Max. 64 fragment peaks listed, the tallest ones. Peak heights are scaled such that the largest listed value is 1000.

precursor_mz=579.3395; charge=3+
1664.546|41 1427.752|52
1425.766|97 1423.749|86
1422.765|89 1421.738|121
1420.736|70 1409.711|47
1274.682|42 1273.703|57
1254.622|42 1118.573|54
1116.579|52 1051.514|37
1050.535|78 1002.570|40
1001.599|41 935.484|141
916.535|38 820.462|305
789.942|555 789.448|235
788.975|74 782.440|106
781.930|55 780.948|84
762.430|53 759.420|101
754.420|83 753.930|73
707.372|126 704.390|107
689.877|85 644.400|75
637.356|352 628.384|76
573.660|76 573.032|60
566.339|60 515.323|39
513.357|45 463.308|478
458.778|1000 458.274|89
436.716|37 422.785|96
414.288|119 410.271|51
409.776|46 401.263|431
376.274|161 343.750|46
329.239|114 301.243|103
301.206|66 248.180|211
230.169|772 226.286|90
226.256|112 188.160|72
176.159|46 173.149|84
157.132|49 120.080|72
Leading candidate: [TMT6plex]-VK[TMT6plex]DDLEDSK[TMT6plex] (very strong, 99%)
Modifications: a TMT 6/10/11-plex tag on the N-terminus, a TMT 6/10/11-plex tag on K2 and a TMT 6/10/11-plex tag on K9 | Theoretical neutral mass: 1734.9972 Da | Intensity explained: 53% | Bonds covered: 7 of 8 | Source protein: A-kinase anchor protein 9 (AKAP9, Q99996) | Protein positions: 874-882 | Protein's organism: Homo sapiens | Order not fixed by the main ion series: E6-D7
Peak identities:
1664.546|41(?) 1427.752|52(?)
1425.766|97(?) 1423.749|86(?)
1422.765|89(?) 1421.738|121(?)
1420.736|70(?) 1409.711|47(?)
1274.682|42(?) 1273.703|57(b7)
1254.622|42(?) 1118.573|54(?)
1116.579|52(?) 1051.514|37(?)
1050.535|78(y7) 1002.570|40(?)
1001.599|41(?) 935.484|141(y6)
916.535|38(b4) 820.462|305(y5)
789.942|555(?) 789.448|235(?)
788.975|74(?) 782.440|106(?)
781.930|55(?) 780.948|84(?)
762.430|53(?) 759.420|101(?)
754.420|83(?) 753.930|73(?)
707.372|126(y4) 704.390|107(y8++)
689.877|85(?) 644.400|75(?)
637.356|352(b7++) 628.384|76(?)
573.660|76(prec-NH3+++) 573.032|60(?)
566.339|60(?) 515.323|39(b5++)
513.357|45(?) 463.308|478(y2)
458.778|1000(b4++) 458.274|89(?)
436.716|37(?) 422.785|96(?)
414.288|119(?) 410.271|51(?)
409.776|46(?) 401.263|431(b3++)
376.274|161(y1) 343.750|46(b2++)
329.239|114(b1) 301.243|103(a1)
301.206|66(?) 248.180|211(?)
230.169|772(cleaved tag) 226.286|90(?)
226.256|112(?) 188.160|72(?)
176.159|46(?) 173.149|84(?)
157.132|49(?) 120.080|72(?)

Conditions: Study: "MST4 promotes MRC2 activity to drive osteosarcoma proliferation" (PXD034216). Source species: Homo sapiens. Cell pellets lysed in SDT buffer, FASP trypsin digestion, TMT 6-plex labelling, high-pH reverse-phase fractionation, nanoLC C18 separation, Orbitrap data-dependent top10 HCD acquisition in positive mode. Recorded for this sample: strain: SaOS-2; material: osteosarcoma cells; tmt mix: MST4 overexpression and empty vector control, three replicates each. Proteins were subjected to digestion with trypsin. Instrument = Orbitrap Fusion; fragmentation = HCD.